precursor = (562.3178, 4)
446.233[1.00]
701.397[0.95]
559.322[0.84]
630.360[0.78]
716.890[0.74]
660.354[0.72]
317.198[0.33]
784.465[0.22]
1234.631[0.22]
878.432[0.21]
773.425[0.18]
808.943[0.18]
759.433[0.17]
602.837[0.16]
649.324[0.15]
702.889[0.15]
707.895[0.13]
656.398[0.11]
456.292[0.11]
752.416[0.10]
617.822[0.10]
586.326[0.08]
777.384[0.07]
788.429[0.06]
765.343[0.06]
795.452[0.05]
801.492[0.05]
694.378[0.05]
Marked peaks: 317.20 = y3, 446.23 = y4, 559.32 = y5, 630.36 = y6, 701.40 = y7, 586.33 = y11^2, 656.40 = b6, 784.47 = b8, 602.84 = b11^2, 660.35 = b12^2, 716.89 = b13^2, 773.43 = b14^2, 808.94 = b15^2, 707.90 = b13-H2O^2
What it could be:
1) VVKEVTGAKYEDLLAAIEAAR	99%
Modified residues: none; Elemental formula: C100H168N26O32; Precursor mass error: +4.6 ppm; Explained intensity: 81%; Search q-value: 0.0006; Observed mass: 2245.242 Da; Order taken from the database: V1-T6, G7-A8, K9-Y10, A19-R21

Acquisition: The specimen is from Arabidopsis thaliana. The sample: material: rosette leaf, StrepTactin affinity eluate. Protease: trypsin. Acquisition was done on Q Exactive.